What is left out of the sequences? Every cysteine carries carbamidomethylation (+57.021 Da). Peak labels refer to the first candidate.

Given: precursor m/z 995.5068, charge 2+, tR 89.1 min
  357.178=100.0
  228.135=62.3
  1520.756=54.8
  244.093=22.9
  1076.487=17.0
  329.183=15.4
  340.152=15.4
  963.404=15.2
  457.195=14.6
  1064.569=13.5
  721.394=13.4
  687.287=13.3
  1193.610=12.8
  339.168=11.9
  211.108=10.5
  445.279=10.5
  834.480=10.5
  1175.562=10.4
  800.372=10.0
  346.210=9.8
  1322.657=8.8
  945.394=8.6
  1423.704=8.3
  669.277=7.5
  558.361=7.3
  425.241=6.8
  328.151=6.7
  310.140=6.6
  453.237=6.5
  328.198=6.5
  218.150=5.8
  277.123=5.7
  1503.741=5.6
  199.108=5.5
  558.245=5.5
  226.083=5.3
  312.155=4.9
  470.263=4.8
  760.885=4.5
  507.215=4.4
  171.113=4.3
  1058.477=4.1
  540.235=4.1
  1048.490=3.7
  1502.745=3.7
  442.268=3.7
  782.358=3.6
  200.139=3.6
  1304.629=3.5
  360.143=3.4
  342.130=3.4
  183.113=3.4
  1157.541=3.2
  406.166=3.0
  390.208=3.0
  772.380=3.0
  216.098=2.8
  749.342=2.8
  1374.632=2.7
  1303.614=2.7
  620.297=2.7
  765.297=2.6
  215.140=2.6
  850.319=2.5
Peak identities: 218.150 is y2 | 346.210 is y3 | 445.279 is y4 | 558.361 is y5 | 721.394 is y6 | 834.480 is y7 | 1064.569 is y9 | 1193.610 is y10 | 1322.657 is y11 | 1423.704 is y12 | 1520.756 is y13 | 760.885 is y13^2 | 228.135 is b2 | 357.178 is b3 | 470.263 is b4 | 328.198 is y3-18 | 1502.745 is y13-18 | 1503.741 is y13-17 | 211.108 is b2-17 | 339.168 is b3-18 | 340.152 is b3-17 | 453.237 is b4-17 | 200.139 is a2 | 329.183 is a3 | 442.268 is a4 | 171.113 is internal-PT-28 | 199.108 is internal-PT | 216.098 is internal-NE-28 | 226.083 is internal-NE-18 | 244.093 is internal-NE | 277.123 is internal-IM(diox) | 310.140 is internal-PTE-18 | 328.151 is internal-PTE | 342.130 is internal-TEE-18 | 360.143 is internal-TEE | 390.208 is internal-IM(diox)I | 406.166 is internal-EIM(diox) | 457.195 is internal-PTEE | 507.215 is internal-TEIM(diox) | 558.245 is internal-PTEET | 687.287 is internal-PTEETE
Possible sequences:
  INELPTEETEIM(diox)IVQAK | 0.90
Mods: dioxidation on M12 | Elemental formula: C85H144N20O32S | Intensity explained: 80% | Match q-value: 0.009 | Order not shown by the fragments: I1-N2, T9-E10, A16-K17

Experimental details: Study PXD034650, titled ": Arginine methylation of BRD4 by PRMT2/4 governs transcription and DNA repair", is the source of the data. The sample was taken from Homo sapiens. Experimental condition: strain: HEK293T; material: Myc-BRD4 immunoprecipitate gel band; genotype: overexpression of Myc-BRD4. Peptides were produced with trypsin as the protease. Precursors were fragmented using HCD; instrument: Orbitrap Fusion Lumos.